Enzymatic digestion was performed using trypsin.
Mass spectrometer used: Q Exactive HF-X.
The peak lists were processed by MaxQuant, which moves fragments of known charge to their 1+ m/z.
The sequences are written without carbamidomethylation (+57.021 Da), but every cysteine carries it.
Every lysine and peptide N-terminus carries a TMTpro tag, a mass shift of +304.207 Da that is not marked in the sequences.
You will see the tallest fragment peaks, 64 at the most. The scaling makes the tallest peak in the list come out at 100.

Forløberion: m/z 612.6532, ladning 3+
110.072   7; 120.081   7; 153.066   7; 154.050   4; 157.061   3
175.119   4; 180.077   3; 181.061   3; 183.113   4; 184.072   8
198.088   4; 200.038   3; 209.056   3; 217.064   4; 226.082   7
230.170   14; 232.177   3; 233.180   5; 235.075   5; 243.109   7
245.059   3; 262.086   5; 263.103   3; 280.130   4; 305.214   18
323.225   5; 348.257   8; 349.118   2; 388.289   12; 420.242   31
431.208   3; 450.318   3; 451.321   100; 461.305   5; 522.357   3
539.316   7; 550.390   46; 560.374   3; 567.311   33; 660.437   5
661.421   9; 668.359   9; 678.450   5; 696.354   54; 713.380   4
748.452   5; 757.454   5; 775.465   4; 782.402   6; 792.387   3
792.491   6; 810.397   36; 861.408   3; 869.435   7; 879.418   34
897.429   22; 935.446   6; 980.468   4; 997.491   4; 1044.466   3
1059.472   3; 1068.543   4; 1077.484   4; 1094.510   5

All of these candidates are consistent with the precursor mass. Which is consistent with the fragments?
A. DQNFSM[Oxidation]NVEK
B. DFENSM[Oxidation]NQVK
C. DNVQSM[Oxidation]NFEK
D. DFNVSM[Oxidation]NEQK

DFENSM[Oxidation]NQVK, listed as B. b and y ions with a match: 2 for A, 10 for B, 2 for C and 3 for D.

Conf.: very strong, 99%
Interpreted peaks:
  451.32 y_1
  696.35 b_3
  550.39 y_2
  810.40 b_4
  879.42 b_5-H2O
  567.31 b_2
  420.24 b_1
  897.43 b_5
  305.21 whole tag
  668.36 a_3
  661.42 y_3-NH3
  869.44 a_5
  243.11 NQ internal
  120.08 imm F
  539.32 a_2
  792.49 y_4
  782.40 a_4
  235.08 SM[Oxidation] internal
  262.09 M[Oxidation]N internal
  678.45 y_3
  1094.51 b_7-CH4SO
  660.44 y_3-H2O
  217.06 SM[Oxidation]-H2O internal
  775.47 y_4-NH3
  980.47 b_6-CH4SO
  792.39 b_4-H2O
  1044.47 b_6
  349.12 NSM[Oxidation] internal